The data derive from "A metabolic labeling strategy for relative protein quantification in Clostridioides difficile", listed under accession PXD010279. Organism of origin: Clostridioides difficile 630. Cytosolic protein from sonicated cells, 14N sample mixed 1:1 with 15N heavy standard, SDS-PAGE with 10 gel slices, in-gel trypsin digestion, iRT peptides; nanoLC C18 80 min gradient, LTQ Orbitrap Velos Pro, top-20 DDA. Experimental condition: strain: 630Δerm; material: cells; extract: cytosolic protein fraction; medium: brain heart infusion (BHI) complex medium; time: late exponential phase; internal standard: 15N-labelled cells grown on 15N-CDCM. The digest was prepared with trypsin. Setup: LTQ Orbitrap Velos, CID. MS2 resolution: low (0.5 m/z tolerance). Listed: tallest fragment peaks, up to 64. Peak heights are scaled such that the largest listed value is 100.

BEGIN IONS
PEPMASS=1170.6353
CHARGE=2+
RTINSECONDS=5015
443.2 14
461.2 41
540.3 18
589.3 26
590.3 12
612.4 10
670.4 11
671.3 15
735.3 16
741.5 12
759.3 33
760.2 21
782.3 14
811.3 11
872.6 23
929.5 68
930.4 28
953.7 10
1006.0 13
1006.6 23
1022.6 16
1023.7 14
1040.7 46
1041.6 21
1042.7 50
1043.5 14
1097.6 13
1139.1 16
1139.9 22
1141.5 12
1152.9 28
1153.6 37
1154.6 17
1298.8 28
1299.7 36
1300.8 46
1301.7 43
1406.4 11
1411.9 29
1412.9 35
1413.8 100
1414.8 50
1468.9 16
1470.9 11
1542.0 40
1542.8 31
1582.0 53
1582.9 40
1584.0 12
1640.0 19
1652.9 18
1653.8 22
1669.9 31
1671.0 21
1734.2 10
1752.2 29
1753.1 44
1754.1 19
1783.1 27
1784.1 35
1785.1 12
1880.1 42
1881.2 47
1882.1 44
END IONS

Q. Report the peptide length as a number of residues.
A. Its length is 21 residues.

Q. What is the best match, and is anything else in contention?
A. {"SLEEVIQKLEELGLGLKPSEE": 0.99}

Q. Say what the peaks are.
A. 1413.8 (y13); 929.5 (y9); 1582.0 (b14); 1042.7 (y10); 1414.8 (y13 isotope); 1881.2 (b17 isotope); 1040.7 (b9); 1300.8 (y12); 1882.1 (y17); 1301.7 (y12 isotope); 1880.1 (b17); 461.2 (y4); 1582.9 (b14 isotope); 1542.0 (y14); 1784.1 (y16 isotope); 759.3 (y7); 1669.9 (y15); 1542.8 (y14 isotope); 1411.9 (b12); 1752.2 (b16); 1298.8 (b11); 930.4 (y9 isotope); 1783.1 (y16); 589.3 (y5); 872.6 (y8); 1653.8 (y15-NH3 isotope); 1671.0 (y15 isotope); 1041.6 (b9 isotope); 760.2 (y7 isotope); 1652.9 (y15-NH3); 540.3 (b5-H2O); 1468.9 (b13); 735.3 (b13++); 1022.6 (b9-H2O); 671.3 (b6); 443.2 (y4-H2O); 782.3 (b7-NH3); 1043.5 (y10 isotope); 1006.0 (y18++); 741.5 (y7-H2O); 590.3 (y5 isotope); 1734.2 (b16-H2O)

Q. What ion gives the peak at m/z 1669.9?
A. The ion at m/z 1669.9 is y15, corresponding to the last 15 residues (QKLEELGLGLKPSEE), charge 1+.

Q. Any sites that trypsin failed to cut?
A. It contains 1, located after K8.